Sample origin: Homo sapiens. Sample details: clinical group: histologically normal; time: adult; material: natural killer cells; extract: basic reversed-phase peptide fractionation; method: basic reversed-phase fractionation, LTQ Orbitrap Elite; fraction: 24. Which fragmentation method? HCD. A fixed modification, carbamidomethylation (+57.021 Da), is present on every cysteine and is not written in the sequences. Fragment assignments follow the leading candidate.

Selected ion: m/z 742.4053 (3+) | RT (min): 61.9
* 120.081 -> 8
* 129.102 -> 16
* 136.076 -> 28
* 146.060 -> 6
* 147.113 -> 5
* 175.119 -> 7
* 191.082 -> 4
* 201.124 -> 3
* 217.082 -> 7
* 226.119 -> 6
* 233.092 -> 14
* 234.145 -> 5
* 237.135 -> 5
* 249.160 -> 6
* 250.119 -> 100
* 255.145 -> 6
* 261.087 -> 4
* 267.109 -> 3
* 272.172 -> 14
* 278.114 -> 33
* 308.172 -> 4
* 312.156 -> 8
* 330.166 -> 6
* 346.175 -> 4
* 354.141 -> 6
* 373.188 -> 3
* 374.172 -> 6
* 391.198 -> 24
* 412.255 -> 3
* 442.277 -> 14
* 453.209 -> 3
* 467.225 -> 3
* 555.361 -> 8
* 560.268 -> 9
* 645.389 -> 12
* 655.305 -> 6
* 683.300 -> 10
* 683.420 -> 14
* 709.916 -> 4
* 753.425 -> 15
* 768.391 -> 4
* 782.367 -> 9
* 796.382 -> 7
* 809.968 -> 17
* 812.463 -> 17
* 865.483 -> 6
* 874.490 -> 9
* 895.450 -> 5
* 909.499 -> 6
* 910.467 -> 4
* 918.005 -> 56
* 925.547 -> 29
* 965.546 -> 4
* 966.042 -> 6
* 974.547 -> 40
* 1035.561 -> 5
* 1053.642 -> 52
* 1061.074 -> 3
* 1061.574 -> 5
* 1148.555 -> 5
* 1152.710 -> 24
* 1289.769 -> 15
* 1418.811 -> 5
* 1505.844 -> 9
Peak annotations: 136.076 (imm Y) | 175.119 (y1) | 201.124 (int(LS)) | 217.082 (int(SE)) | 237.135 (int(HV)) | 250.119 (a2) | 255.145 (y2-NH3) | 261.087 (b2-NH3) | 267.109 (int(EH)) | 272.172 (y2) | 278.114 (b2) | 312.156 (int(LSE-H2O)) | 330.166 (int(LSE)) | 354.141 (int(SEH)) | 373.188 (b3-H2O) | 374.172 (b3-NH3) | 391.198 (b3) | 412.255 (int(QLGI)) | 442.277 (y4) | 453.209 (int(SEHV)) | 467.225 (int(LSEH)) | 555.361 (y5) | 645.389 (y11²⁺) | 683.420 (y6) | 709.916 (y12²⁺) | 753.425 (y13²⁺) | 809.968 (y14²⁺) | 812.463 (y7) | 865.483 (y15-H2O²⁺) | 874.490 (y15²⁺) | 909.499 (y16-NH3²⁺) | 918.005 (y16²⁺) | 925.547 (y8) | 965.546 (y17-H2O²⁺) | 966.042 (y17-NH3²⁺) | 974.547 (y17²⁺) | 1053.642 (y9) | 1152.710 (y10) | 1289.769 (y11) | 1418.811 (y12) | 1505.844 (y13)
Proposed peptide: NYLSELSEHVKLEQLGIPR (confidence 0.99)
Modified residues: none | Calculated monoisotopic mass: 2224.1852 Da | Source protein: Rho GTPase-activating protein 1 (ARHGAP1, Q07960) | Observed mass: 2224.194 Da | Residues whose order the peaks leave open: N1-Y2, G16-I17